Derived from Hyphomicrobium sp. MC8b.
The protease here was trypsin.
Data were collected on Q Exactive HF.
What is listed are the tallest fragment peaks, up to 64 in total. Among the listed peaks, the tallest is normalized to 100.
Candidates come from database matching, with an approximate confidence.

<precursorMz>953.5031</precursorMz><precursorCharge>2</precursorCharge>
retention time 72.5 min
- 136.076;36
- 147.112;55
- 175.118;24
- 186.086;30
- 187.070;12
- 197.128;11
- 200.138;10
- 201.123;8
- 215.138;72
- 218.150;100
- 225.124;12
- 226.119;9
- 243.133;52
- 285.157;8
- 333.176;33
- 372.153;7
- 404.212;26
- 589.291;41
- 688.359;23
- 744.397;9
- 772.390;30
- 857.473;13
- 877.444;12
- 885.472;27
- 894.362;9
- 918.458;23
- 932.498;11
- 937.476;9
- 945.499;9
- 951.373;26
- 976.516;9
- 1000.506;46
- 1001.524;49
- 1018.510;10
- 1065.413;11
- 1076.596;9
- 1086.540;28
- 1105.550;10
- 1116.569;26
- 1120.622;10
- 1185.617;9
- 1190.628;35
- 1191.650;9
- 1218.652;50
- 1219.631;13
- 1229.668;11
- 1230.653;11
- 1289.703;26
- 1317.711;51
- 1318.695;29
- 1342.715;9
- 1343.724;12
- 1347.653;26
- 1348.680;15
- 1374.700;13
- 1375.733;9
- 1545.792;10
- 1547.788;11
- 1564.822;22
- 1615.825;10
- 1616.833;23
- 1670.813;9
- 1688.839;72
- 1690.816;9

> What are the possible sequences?
1) EIVSELDRYIVGQADAK, 99%

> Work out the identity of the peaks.
Y immonium = 136.076, y1 = 147.112, int(GQ) = 186.086, int(AD) = 187.070, y2-H2O = 200.138, y2-NH3 = 201.123, a2 = 215.138, y2 = 218.150, b2-H2O = 225.124, b2 = 243.133, int(VGQ) = 285.157, y3 = 333.176, int(GQAD) = 372.153, y4 = 404.212, y6 = 589.291, y7 = 688.359, b9 = 1105.550, y10 = 1120.622, b10 = 1218.652, a11 = 1289.703, b11 = 1317.711, y14-NH3 = 1547.788, b15-H2O = 1670.813, b15 = 1688.839

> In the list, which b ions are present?
b2, b9, b10, b11 and b15.